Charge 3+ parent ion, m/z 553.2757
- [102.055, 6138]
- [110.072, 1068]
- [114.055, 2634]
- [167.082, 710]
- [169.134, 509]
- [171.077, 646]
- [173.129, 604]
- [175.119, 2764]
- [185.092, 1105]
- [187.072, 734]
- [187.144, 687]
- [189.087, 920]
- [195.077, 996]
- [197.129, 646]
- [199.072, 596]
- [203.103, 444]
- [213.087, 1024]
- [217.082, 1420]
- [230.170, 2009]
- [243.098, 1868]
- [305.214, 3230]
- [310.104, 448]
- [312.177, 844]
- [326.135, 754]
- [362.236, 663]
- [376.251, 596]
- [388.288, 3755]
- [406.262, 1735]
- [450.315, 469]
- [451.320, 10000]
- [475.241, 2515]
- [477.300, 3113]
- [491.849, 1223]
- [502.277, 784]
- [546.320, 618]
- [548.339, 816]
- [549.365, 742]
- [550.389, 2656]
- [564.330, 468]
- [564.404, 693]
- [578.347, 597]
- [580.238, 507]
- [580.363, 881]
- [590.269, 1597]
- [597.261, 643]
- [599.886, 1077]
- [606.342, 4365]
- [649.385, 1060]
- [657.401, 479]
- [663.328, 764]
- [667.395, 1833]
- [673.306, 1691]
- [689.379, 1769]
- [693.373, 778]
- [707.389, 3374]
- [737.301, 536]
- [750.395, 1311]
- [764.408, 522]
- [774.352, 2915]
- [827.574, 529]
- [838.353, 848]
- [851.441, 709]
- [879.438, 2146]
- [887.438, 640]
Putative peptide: (tmtpro)-TAETLTM(ox)DYHR, probability 0.99
PTMs: a TMTpro tag on the N-terminus and oxidation on M7; Intensity explained: 42%; Bond coverage: 10 of 10; Order taken from the database: none
Explained peaks: 102.06: imm. E | 606.34: b3 | 707.39: b4 | 305.21: cleaved tag | 477.30: b2 | 774.35: y6-CH4SO | 175.12: y1 | 475.24: y3 | 689.38: b4-H2O | 406.26: b1 | 673.31: y5-CH4SO | 590.27: y4 | 110.07: imm. H | 838.35: y6 | 312.18: y2 | 887.44: y7-CH4SO | 578.35: a3 | 737.30: y5

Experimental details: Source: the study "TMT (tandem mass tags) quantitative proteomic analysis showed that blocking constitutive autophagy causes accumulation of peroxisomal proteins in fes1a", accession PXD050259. organism=Arabidopsis thaliana. Recorded for this sample: material: seedlings; medium: MS solid medium. Peptides were generated by digestion with trypsin. Instrument: Q Exactive HF (fragmentation by HCD).